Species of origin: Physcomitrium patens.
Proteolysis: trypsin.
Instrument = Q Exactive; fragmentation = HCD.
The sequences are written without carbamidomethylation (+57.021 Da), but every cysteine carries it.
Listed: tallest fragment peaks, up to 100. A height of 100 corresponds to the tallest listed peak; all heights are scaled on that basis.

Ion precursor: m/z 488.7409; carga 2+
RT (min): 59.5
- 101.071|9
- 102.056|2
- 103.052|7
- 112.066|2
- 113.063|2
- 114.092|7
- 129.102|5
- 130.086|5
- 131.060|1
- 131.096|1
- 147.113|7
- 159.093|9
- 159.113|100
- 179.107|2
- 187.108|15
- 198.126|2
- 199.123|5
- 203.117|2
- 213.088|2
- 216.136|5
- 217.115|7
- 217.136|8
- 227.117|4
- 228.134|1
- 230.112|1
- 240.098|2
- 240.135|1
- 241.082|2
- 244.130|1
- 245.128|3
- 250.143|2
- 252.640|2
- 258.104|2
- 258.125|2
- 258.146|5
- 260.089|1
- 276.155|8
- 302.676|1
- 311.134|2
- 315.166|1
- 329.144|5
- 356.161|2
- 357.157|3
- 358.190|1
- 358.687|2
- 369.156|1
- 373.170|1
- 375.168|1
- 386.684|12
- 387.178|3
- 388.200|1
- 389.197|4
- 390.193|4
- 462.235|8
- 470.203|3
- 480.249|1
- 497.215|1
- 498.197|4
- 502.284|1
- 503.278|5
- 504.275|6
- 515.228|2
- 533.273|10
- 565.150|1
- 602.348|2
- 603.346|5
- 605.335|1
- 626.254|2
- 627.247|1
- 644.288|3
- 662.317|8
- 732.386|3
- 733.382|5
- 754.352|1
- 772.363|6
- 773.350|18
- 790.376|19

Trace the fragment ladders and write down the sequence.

Given a precursor m/z of 488.7409 and a charge of 2+, the neutral mass equals 975.467 Da.

y-ion series, C-terminus onward, starting at 19.018 (water plus a proton):
y1 147.113: +128.095 = K
y2 276.155: +129.042 = E
y3 462.235: +186.080 = W
y4 533.273: +71.038 = A
y5 662.317: +129.044 = E
y6 790.376: +128.059 = Q
From the last y ion up to MH+: 186.10 = possibly W, or S + V (order not shown)

b series (read from the N-terminus; start 1.007, a proton):
b2 187.108: +186.101 = possibly S + V (order not shown)
b3 315.166: +128.058 = Q

Together the steps give {186.101}QEAWEK, with each open stretch written as its mass.

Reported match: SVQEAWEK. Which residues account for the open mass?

186.101 Da is SV, whose residues add up to 186.100.
Its calculated mass is 975.466 Da, and the precursor gives 975.467.

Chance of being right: 0.99
Labelled peaks:
Q immonium 101.071
E immonium 102.056
y1-H2O 129.102
y1-NH3 130.086
y1 147.113
W immonium 159.093
a2 159.113
b2 187.108
int. VQ 228.134
int. AW 258.125
y2-H2O 258.146
y2 276.155
int. QEA-H2O 311.134
b3 315.166
int. QEA 329.144
y6-H2O^2 386.684
y6-NH3^2 387.178
y3 462.235
int. QEAW 515.228
y4 533.273
y5 662.317
y6-H2O 772.363
y6-NH3 773.350
y6 790.376